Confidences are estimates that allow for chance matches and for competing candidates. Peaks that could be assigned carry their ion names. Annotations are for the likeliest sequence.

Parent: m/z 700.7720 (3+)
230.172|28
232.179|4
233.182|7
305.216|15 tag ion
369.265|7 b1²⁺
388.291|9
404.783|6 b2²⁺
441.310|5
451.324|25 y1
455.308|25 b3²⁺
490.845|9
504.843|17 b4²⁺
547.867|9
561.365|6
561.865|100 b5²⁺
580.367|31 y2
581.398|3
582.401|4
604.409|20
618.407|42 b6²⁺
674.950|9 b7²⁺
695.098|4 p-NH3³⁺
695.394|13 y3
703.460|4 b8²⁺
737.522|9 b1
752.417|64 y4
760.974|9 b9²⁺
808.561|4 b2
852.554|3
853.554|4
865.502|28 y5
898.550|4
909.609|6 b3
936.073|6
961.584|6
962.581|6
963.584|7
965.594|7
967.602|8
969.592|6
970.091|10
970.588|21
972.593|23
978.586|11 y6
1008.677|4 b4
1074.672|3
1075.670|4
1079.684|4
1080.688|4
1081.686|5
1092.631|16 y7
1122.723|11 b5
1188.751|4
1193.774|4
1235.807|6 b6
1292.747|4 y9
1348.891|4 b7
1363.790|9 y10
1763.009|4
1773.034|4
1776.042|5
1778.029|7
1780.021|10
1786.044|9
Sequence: [TMTpro]-K[TMTpro]ATVNLLGDEK[TMTpro] (confidence 0.99)
Modified residues: a TMTpro tag on the N-terminus, a TMTpro tag on K1 and a TMTpro tag on K11; Monoisotopic mass: 2099.2772 Da; Explained intensity: 63%; Bonds covered: 10 of 10; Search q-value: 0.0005; Protein: Receptor expression-enhancing protein (Reep5, G3X8R0); Taxon: Mus musculus; Precursor neutral mass: 2099.294 Da

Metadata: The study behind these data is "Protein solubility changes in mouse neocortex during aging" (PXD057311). Species sampled: Mus musculus. The digesting enzyme was trypsin. The mass spectrometer used was Orbitrap Exploris 480, with HCD as the fragmentation method.